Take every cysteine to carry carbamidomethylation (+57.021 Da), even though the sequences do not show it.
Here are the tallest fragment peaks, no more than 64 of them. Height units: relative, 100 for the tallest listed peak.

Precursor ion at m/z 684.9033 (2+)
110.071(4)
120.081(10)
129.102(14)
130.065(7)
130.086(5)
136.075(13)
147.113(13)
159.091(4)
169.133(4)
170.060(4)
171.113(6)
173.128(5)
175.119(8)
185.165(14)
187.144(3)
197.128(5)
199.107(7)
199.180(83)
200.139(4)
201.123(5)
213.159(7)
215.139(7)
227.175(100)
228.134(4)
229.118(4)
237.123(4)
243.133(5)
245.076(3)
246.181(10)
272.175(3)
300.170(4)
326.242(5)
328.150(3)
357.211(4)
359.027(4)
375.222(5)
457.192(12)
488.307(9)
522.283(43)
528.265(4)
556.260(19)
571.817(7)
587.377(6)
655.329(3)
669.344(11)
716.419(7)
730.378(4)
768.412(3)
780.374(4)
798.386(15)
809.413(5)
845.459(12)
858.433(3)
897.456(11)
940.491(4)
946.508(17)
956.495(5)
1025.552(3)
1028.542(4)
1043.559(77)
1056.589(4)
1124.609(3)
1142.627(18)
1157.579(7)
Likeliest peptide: IIVPTEEVIEVK - 0.50; else ILVPTEEVIEVK - 0.50
The sequence fits with Ile and with Leu.
Neutral mass: 1367.792 Da
Marked peaks (best match):
ion	m/z
b2	227.175
a2	199.180
y9	1043.559
y9^2+	522.283
int. PTEEV	556.260
y10	1142.627
y8	946.508
int. IV-28	185.165
y1-18	129.102
y1	147.113
int. PTEE	457.192
y7	845.459
int. PTEEVI	669.344
y2	246.181
y4	488.307
y6	716.419
int. IE-28	215.139
int. PT	199.107
y10^2+	571.817
int. IV	213.159
int. PT-28	171.113
y5	587.377
int. VP	197.128
y1-17	130.086
int. EV-28	201.123
b3	326.242
y3	375.222
int. IE	243.133
y3-18	357.211
int. VP-28	169.133
int. EV	229.118
int. PTE	328.150
y10-18	1124.609
y9-18	1025.552

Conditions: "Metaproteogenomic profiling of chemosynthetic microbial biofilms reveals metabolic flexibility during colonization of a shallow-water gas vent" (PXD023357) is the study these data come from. The sample: organism: microbial mat metagenome (Epsilon- and Gammaproteobacteria); material: filamentous microbial biofilm; setting: shallow-water marine gas vent, about 3 m depth; extract: total protein, Laemmli buffer and urea, in-gel trypsin digest; method: label-free nanoLC-MS/MS, C18, Q Exactive HF, data-dependent acquisition. Digestion enzyme: trypsin.